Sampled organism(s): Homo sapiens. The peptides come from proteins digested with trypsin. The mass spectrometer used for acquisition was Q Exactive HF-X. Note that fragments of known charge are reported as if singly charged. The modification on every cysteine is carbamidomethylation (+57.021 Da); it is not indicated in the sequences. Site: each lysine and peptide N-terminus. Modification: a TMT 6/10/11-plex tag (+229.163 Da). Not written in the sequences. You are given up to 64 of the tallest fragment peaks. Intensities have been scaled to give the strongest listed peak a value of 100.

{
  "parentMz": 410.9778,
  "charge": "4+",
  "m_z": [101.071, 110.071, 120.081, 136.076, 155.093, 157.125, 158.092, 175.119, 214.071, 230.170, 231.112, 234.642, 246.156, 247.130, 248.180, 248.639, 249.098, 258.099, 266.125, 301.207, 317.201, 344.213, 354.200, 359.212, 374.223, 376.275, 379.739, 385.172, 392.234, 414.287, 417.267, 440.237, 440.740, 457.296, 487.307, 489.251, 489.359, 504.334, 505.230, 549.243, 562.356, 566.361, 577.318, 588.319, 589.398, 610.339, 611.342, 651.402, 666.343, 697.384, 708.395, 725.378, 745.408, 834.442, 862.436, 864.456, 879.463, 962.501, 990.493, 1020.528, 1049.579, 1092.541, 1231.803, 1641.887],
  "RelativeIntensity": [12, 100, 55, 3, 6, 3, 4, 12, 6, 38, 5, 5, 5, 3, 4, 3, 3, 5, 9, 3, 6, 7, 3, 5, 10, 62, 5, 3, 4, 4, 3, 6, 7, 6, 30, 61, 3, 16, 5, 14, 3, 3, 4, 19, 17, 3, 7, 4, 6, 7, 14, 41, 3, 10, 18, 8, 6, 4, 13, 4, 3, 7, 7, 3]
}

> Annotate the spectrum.
imm. Q (101.071), imm. H (110.071), imm. F (120.081), whole tag (230.170), internal HQ (266.125), b1 (317.201), b2 (374.223), y1 (376.275), y2-NH3 (487.307), b3 (489.251), y2 (504.334), b4 (588.319), y3 (651.402), a5 (697.384), b5 (725.378), a6 (834.442), b6 (862.436), a7 (962.501), b7 (990.493)

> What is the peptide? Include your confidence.
SGN[+0.9840]VHHQFQK 99%

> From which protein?
Serpin B3 (SERPINB3, P29508), residues 78 to 87; number of other genes with the same peptide: 1.

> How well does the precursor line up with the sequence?
That is an error of -0.9 ppm, since the calculated m/z is 410.9782.